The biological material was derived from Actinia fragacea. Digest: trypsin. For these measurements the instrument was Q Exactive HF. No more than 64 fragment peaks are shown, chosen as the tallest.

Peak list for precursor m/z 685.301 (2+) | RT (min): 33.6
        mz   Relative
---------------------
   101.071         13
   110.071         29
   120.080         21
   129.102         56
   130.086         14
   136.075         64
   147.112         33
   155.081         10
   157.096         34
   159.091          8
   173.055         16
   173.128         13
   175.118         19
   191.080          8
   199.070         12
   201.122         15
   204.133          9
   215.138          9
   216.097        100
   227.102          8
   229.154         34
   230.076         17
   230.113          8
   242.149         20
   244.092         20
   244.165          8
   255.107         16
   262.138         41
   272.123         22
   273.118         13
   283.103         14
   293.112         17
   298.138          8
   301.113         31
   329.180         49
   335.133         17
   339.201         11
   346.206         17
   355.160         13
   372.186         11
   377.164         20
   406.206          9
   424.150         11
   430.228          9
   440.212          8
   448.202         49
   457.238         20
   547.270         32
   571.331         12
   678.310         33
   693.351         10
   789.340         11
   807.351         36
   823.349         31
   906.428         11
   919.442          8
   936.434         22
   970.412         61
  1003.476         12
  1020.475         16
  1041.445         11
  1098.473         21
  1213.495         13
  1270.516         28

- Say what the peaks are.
  147.112: y1 | 262.138: y2 | 377.164: y3 | 448.202: y4 | 547.270: y5 | 678.310: y6 | 807.351: y7 | 970.412: y8 | 1041.445: y9 | 1098.473: y10 | 1213.495: y11 | 1270.516: y12 | 157.096: b2 | 272.123: b3 | 130.086: y1-17 | 789.340: y7-18 | 129.102: a2 | 173.055: internal GD | 230.076: internal GDG | 244.092: internal DGA | 293.112: internal YE | 301.113: internal GDGA | 424.150: internal YEM | 136.075: immonium Y

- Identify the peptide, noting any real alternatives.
  VGDGAYEMVADDK
P(correct): 0.99
Competing matches: none